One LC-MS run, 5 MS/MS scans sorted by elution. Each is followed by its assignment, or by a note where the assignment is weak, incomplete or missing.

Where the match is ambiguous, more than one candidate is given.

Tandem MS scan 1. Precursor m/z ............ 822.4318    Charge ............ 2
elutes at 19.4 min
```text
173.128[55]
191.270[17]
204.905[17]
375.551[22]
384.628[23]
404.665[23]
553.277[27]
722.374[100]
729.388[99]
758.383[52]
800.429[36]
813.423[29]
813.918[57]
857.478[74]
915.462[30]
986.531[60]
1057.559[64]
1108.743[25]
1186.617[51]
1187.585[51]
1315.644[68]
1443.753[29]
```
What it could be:
* TVKEEAEKPEREAK, probability 99%
Matched intensity: 71%; Species: Homo sapiens; Observed mass: 1642.849 Da
Fragment assignments:
```text
173.128[55] a2
191.270[17] ?
204.905[17] ?
375.551[22] ?
384.628[23] ?
404.665[23] ?
553.277[27] ?
722.374[100] y12^2
729.388[99] y6
758.383[52] ?
800.429[36] ?
813.423[29] parent-H2O^2
813.918[57] parent-NH3^2
857.478[74] y7
915.462[30] b8
986.531[60] y8
1057.559[64] y9
1108.743[25] ?
1186.617[51] y10
1187.585[51] ?
1315.644[68] y11
1443.753[29] y12
```

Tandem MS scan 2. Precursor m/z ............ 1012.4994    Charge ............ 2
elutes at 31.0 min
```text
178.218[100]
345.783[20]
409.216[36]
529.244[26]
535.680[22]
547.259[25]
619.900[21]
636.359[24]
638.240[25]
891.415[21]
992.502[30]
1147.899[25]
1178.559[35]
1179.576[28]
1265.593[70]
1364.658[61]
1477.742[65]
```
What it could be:
* MSQSIIVSGESGAGKTENTK, probability 90%
Matched intensity: 45%; Species: Homo sapiens; Observed mass: 2022.984 Da
Fragment assignments:
```text
178.218[100] ?
345.783[20] ?
409.216[36] ?
529.244[26] b5-H2O
535.680[22] ?
547.259[25] ?
619.900[21] ?
636.359[24] ?
638.240[25] ?
891.415[21] ?
992.502[30] y10
1147.899[25] ?
1178.559[35] y12
1179.576[28] ?
1265.593[70] y13
1364.658[61] y14
1477.742[65] y15
```

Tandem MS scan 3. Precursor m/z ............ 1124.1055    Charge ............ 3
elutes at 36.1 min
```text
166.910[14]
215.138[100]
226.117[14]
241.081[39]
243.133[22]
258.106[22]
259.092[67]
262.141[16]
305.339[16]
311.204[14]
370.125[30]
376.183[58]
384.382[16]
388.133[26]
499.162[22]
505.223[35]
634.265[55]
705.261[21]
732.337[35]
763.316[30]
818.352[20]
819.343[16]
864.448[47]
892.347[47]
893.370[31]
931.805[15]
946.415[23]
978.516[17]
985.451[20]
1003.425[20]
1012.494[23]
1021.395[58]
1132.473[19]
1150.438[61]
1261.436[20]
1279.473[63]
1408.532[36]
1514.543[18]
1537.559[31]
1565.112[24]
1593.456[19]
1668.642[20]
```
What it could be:
* EITDGEEKTEGEEEQEEEEEEEEEEGGDK, probability 90%
Matched intensity: 63%; Species: Homo sapiens; Observed mass: 3369.295 Da
Fragment assignments:
```text
166.910[14] ?
215.138[100] a2
226.117[14] ?
241.081[39] internal EE-H2O
243.133[22] b2
258.106[22] internal EQ
259.092[67] internal EE
262.141[16] y2
305.339[16] ?
311.204[14] ?
370.125[30] internal EEE-H2O
376.183[58] y4
384.382[16] ?
388.133[26] internal EEE
499.162[22] ?
505.223[35] y5
634.265[55] y6
705.261[21] ?
732.337[35] ?
763.316[30] y7
818.352[20] ?
819.343[16] ?
864.448[47] ?
892.347[47] y8
893.370[31] ?
931.805[15] ?
946.415[23] ?
978.516[17] ?
985.451[20] b9-H2O
1003.425[20] ?
1012.494[23] ?
1021.395[58] y9
1132.473[19] ?
1150.438[61] y10
1261.436[20] ?
1279.473[63] y11
1408.532[36] y12
1514.543[18] ?
1537.559[31] y13
1565.112[24] ?
1593.456[19] ?
1668.642[20] ?
```

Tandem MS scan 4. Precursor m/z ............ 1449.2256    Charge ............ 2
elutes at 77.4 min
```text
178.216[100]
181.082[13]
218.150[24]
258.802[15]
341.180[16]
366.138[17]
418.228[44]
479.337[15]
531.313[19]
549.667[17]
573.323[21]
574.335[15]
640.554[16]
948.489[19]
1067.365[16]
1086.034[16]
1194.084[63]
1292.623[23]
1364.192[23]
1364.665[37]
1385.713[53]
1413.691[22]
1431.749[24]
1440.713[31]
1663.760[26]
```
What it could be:
* GLPVGSPPESIISPHHTSEDSELIAEAK, probability 90%
Matched intensity: 35%; Species: Homo sapiens; Observed mass: 2896.437 Da
Fragment assignments:
```text
178.216[100] ?
181.082[13] ?
218.150[24] y2
258.802[15] ?
341.180[16] internal PVGS
366.138[17] ?
418.228[44] y4
479.337[15] ?
531.313[19] y5
549.667[17] ?
573.323[21] ?
574.335[15] ?
640.554[16] ?
948.489[19] ?
1067.365[16] ?
1086.034[16] ?
1194.084[63] y22^2
1292.623[23] y12
1364.192[23] y26^2
1364.665[37] ?
1385.713[53] ?
1413.691[22] ?
1431.749[24] ?
1440.713[31] parent-NH3^2
1663.760[26] ?
```

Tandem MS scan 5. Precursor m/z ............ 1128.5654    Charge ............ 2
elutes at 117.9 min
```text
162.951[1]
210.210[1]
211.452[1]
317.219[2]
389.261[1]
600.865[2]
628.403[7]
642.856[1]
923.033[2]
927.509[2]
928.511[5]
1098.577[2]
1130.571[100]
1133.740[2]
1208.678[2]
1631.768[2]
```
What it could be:
* RTMSAQIEGGVHGLHSYEKR, probability 60%
Observed mass: 2255.116 Da
Fragment assignments:
```text
162.951[1] ?
210.210[1] ?
211.452[1] ?
317.219[2] ?
389.261[1] ?
600.865[2] ?
628.403[7] ?
642.856[1] ?
923.033[2] ?
927.509[2] ?
928.511[5] ?
1098.577[2] ?
1130.571[100] b11
1133.740[2] ?
1208.678[2] ?
1631.768[2] ?
```

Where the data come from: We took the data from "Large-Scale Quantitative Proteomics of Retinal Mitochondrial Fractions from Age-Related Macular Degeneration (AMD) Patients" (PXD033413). Origin (species): Homo sapiens. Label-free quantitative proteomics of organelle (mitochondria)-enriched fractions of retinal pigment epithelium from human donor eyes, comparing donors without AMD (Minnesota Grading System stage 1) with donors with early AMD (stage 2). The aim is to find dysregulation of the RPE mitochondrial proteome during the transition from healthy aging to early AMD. For digestion, trypsin was used. Analysis was carried out on Orbitrap Fusion Lumos.